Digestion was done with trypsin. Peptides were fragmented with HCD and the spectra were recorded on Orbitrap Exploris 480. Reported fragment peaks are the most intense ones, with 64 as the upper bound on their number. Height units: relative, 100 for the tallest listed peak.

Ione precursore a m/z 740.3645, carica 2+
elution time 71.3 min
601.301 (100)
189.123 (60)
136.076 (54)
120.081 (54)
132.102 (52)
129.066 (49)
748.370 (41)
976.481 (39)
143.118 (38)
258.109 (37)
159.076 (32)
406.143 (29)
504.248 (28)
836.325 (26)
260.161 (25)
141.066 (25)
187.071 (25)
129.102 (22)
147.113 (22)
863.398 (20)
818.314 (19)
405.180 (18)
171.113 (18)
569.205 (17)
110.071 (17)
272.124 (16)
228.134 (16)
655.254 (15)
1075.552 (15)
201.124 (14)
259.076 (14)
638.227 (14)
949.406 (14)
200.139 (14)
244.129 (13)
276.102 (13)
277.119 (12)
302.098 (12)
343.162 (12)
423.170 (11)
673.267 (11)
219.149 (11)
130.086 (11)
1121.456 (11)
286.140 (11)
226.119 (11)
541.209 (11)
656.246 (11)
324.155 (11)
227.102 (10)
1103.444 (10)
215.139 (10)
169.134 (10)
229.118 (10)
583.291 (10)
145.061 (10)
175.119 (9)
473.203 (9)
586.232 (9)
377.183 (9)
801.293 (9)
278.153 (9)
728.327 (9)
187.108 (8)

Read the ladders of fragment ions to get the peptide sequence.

For the precursor at m/z 740.3645 in charge state 2+, the neutral mass is 1478.714 Da.

y series read C-terminus first; origin at water plus a proton (19.018):
y1 147.113: +128.095 = K
y2 278.153: +131.040 = M
y(n) 601.301: +323.148 = a gap that could be H + W
y(n) 748.370: +147.069 = F
y(n) 863.398: +115.028 = D
y(n) 1075.552: +212.154 = a gap that could be L/I + V
Intact peptide (MH+) less the final y ion: 404.17 = residues left unassigned

b ions read from the N-terminal end; the starting point is a proton (1.007):
b(n) 129.066: +128.059 = a gap that could be Q, or A + G
b(n) 258.109: +129.043 = E
b(n) 405.180: +147.071 = F
b(n) 504.248: +99.068 = V
b(n) 976.481: +472.233 = residues left unassigned

Between the cleavages of b 504.248 and y 863.398, by the precursor mass: 113.08 = L/I
Between the cleavages of b 976.481 and y 601.301, by the precursor mass: 97.05 = P
Between the cleavages of b 976.481 and y 278.153, by the precursor mass: 226.10 = a gap that could be E + P

Sequence with mass gaps: [128.059 Da]EFVLDFP[226.10 Da]MK. L = Leu or Ile.

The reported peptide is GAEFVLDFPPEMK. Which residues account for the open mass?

Gap 128.059 -> GA (128.059)
Gap 226.10 -> PE (226.095)
Its calculated mass is 1478.712 Da, and the precursor gives 1478.714.

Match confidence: confident
Ions assigned: 601.301 [y5], 120.081 [F immonium], 129.066 [b2], 748.370 [y6], 976.481 [b9], 258.109 [b3], 504.248 [b5], 129.102 [y1-18], 147.113 [y1], 863.398 [y7], 405.180 [b4], 1075.552 [y9], 130.086 [y1-17], 324.155 [PPE internal], 583.291 [y5-18], 377.183 [a4], 278.153 [y2]